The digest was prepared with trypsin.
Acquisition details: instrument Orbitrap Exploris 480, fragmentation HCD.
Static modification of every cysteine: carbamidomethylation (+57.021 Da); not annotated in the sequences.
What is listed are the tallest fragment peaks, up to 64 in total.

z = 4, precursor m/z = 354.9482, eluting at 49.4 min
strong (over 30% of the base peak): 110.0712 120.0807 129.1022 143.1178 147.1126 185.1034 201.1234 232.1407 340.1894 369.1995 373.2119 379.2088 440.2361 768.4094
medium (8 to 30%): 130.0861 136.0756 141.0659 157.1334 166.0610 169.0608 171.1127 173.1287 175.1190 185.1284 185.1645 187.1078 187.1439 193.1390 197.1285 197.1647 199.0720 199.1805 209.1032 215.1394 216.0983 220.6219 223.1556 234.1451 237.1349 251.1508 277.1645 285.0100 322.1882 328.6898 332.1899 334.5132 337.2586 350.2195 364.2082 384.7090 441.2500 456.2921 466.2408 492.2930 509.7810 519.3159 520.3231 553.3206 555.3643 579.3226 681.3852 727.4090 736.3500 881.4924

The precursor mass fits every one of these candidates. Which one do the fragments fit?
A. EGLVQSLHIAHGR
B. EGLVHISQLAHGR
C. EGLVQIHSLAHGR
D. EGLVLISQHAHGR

B, that is, EGLVHISQLAHGR. How many b and y ions match? 12 for A, 16 for B, 11 for C and 9 for D.

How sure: 99%
Peak assignments: 110.0712 = H immonium, 143.1178 = internal GL-CO, 157.1334 = internal LA-CO, 169.0608 = b2-H2O, 171.1127 = internal GL, 173.1287 = internal IS-CO, 175.1190 = y1, 185.1034 = y3++, 185.1284 = internal LA, 201.1234 = internal IS, 209.1032 = internal AH, 216.0983 = internal SQ, 220.6219 = y4++, 223.1556 = internal HI-CO, 232.1407 = y2, 237.1349 = internal VH, 251.1508 = internal HI, 277.1645 = y5++, 322.1882 = internal LAH, 340.1894 = y9+++, 350.2195 = internal LVH, 369.1995 = y3, 373.2119 = y10+++, 379.2088 = internal LAHG, 384.7090 = y7++, 440.2361 = y4, 441.2500 = y8++, 466.2408 = internal HISQ, 509.7810 = y9++, 553.3206 = y5, 681.3852 = y6, 768.4094 = y7, 881.4924 = y8